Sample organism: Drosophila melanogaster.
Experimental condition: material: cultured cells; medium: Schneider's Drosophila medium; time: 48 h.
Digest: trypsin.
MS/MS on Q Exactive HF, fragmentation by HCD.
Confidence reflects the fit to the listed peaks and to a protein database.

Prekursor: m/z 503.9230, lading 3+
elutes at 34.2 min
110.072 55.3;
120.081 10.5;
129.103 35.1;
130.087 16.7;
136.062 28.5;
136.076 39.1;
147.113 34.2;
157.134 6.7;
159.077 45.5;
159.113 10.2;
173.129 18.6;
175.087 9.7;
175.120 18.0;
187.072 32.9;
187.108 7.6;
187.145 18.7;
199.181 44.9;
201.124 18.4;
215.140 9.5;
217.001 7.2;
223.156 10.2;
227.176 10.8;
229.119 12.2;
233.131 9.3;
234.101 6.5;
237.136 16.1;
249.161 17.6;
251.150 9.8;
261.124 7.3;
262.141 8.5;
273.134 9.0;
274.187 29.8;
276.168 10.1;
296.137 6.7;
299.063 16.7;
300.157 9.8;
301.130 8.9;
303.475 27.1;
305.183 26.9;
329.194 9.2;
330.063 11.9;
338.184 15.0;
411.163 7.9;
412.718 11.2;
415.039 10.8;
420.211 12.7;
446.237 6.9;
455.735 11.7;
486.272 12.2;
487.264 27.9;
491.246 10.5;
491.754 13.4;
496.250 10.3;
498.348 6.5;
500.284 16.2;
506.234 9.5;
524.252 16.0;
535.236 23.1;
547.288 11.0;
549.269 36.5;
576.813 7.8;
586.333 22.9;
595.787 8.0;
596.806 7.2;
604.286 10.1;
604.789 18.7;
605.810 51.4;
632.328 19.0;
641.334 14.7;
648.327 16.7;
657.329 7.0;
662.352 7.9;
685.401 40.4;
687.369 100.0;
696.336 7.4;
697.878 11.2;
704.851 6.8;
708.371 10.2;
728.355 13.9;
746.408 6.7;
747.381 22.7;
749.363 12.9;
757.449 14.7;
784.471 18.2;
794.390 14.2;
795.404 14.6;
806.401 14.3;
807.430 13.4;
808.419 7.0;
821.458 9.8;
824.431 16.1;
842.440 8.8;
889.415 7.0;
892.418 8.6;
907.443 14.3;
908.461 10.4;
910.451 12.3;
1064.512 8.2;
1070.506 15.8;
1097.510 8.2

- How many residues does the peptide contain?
  14 residues.

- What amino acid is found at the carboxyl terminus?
  K = lysine.

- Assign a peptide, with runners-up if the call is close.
  DAILDGTHPVTQDK
Estimated confidence: 99%

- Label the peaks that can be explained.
  110.072 is Imm-H | 129.103 is y1-H2O+ | 130.087 is y1-NH3+ | 147.113 is y1+ | 159.077 is a2+ | 187.072 is b2+ | 262.141 is y2+ | 296.137 is GTH internal | 300.157 is b3+ | 411.163 is DGTH internal | 412.718 is y7++ | 491.246 is y4+ | 491.754 is y9++ | 549.269 is y10++ | 596.806 is y11-H2O++ | 605.810 is y11++ | 662.352 is y12++ | 687.369 is y6+ | 697.878 is y13++ | 824.431 is y7+ | 908.461 is y8-NH3+
Further peaks fit a co-eluting peptide: VTVHYTGTLDDGTK, charge 3, m/z 502.92; its peaks: 201.124 is b2+ | 305.183 is y3+ | 420.211 is y4+ | 535.236 is y5+ | 648.327 is y6+ | 907.443 is y9+ | 1070.506 is y10+